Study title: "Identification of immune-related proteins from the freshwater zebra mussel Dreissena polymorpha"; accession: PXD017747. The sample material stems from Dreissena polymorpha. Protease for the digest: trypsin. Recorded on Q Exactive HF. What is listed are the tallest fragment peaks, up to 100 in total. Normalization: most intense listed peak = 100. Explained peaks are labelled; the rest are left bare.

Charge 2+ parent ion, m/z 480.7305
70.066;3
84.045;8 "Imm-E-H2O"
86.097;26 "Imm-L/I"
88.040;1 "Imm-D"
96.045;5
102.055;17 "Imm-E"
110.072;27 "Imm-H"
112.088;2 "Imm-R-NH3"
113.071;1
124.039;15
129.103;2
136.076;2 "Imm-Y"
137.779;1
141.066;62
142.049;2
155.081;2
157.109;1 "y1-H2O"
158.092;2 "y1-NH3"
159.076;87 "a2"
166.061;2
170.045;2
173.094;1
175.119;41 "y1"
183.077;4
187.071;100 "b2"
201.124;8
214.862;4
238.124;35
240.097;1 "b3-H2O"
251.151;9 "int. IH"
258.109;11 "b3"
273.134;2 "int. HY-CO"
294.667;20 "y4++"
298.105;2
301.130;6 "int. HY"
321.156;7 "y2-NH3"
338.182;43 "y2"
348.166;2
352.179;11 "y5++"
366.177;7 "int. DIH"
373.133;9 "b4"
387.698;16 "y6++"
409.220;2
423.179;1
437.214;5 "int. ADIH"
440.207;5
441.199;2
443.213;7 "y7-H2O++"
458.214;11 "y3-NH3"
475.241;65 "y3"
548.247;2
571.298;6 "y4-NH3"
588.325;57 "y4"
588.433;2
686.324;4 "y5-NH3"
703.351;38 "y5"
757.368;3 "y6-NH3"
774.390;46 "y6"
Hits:
* GEADIHYR (prob. 99%)
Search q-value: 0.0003
From protein: Uncharacterized protein (DPMN_108715, A0A9D4K9F4)
Protein's organism: Dreissena polymorpha
Stretches of unproven order: G1-E2